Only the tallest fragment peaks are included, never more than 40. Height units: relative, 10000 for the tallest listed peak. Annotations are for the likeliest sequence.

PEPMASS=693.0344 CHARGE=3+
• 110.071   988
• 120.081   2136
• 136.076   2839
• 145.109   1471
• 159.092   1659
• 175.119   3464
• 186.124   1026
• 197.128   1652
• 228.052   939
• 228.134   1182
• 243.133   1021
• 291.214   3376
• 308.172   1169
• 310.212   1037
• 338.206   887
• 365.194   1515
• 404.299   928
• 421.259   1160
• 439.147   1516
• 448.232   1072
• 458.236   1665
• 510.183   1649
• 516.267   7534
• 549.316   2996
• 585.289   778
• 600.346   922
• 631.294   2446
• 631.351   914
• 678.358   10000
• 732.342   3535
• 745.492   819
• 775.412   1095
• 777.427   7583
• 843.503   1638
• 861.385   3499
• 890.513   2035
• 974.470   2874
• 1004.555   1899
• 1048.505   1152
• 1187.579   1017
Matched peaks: 110.071 = Imm-H | 120.081 = Imm-F | 136.076 = Imm-Y | 145.109 = cleaved tag | 175.119 = y1 | 228.134 = internal IN | 243.133 = internal LE | 308.172 = b1 | 421.259 = b2 | 516.267 = y4 | 549.316 = b3 | 585.289 = y10-H2O²⁺ | 631.294 = y5 | 678.358 = b4 | 732.342 = y6 | 777.427 = b5 | 861.385 = y7 | 890.513 = b6 | 974.470 = y8 | 1004.555 = b7 | 1187.579 = y10
Ranking:
1. (itraq4)-YLQEVINVLETDGHFR (confident)
Chemical formula: C91[13C]3H145N24[15N]O28; Calculated mass: 2076.0762 Da; Precursor error: +2.5 ppm; Intensity explained: 71%; Source protein: Nucleobindin-1 (Nucb1, Q02819); Residues: 53-68

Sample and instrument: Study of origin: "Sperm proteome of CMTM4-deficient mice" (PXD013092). In terms of species, the sample is from Mus musculus. Enzymatic digestion was performed using trypsin. Instrument: Q Exactive.